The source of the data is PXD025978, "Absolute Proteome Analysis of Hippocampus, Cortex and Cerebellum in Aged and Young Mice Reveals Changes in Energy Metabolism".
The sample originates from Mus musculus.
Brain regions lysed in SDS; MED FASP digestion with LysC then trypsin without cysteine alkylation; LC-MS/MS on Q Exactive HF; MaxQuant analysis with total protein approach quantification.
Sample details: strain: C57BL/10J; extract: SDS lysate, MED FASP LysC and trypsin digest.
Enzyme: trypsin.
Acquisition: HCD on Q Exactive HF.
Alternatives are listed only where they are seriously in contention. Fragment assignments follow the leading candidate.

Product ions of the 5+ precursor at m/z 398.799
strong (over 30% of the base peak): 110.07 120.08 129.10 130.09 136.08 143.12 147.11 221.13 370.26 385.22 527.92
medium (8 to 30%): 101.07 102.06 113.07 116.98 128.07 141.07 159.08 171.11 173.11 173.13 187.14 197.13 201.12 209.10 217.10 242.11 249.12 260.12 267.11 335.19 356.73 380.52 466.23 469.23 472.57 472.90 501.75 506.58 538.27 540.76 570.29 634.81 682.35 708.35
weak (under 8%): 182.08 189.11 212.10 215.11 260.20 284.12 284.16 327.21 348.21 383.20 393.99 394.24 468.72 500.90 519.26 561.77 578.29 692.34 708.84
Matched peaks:
  102.06 imm E
  110.07 imm H
  120.08 imm F
  129.10 y(1)-18
  130.09 y(1)-17
  141.07 b(2)-18
  147.11 y(1)
  159.08 b(2)
  242.11 b(3)-18
  260.12 b(3)
  380.52 y(9)^3
  466.23 y(7)^2
  472.57 y(11)^3
  501.75 y(8)^2
  561.77 y(9)-17^2
  570.29 y(9)^2
  634.81 y(10)^2
  708.35 y(11)^2
Possible identities:
1. TGTITTFEHAHNM[+15.9949]RVMK	0.75
2. TGTITTFEHAHNMRVM[+15.9949]K	0.25
The peaks do not settle the modification site.
Protein: Elongation factor 2 (Eef2, P58252); Taxon: Mus musculus; Observed mass: 1988.959 Da